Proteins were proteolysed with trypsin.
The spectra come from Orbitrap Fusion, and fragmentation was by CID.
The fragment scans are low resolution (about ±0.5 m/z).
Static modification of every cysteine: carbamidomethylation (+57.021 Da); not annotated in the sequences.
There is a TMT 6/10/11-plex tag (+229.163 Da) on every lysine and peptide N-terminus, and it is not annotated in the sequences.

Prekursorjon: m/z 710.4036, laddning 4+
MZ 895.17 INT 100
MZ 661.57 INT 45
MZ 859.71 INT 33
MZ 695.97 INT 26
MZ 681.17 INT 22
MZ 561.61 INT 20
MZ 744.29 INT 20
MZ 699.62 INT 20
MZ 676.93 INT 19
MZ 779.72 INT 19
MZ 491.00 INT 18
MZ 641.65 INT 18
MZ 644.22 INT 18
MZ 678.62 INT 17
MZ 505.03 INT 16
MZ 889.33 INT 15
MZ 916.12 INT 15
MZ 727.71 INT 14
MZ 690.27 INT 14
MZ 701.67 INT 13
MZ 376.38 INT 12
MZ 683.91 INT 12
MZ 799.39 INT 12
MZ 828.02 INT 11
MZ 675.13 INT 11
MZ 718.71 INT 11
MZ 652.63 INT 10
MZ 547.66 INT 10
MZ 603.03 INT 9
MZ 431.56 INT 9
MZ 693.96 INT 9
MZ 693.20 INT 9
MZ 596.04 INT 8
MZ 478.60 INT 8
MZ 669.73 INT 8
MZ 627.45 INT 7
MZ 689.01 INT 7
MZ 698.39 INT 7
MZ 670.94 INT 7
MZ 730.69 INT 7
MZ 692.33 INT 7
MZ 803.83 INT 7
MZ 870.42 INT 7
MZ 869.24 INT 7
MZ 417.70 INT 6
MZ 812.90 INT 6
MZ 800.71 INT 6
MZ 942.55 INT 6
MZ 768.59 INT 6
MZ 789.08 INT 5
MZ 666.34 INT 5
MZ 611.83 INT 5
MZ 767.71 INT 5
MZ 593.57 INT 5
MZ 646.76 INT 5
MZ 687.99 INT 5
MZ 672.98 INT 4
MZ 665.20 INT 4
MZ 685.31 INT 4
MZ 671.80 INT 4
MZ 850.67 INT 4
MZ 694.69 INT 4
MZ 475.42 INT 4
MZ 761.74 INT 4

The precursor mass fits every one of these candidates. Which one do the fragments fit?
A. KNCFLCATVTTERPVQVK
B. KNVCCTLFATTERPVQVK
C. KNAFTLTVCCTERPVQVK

KNCFLCATVTTERPVQVK, candidate A. b and y ions matched: 22 for A, 14 for B and 11 for C.

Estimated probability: 0.99
Labelled peaks:
- 859.71: y13++
- 561.61: b5++
- 744.29: y11++
- 676.93: b7++
- 779.72: y12++
- 641.65: b6++
- 644.22: y9++
- 505.03: b4++
- 916.12: y14++
- 727.71: b8++
- 701.67: b2
- 376.38: y1
- 431.56: b3++
- 478.60: y6++
- 942.55: b12++
- 475.42: y2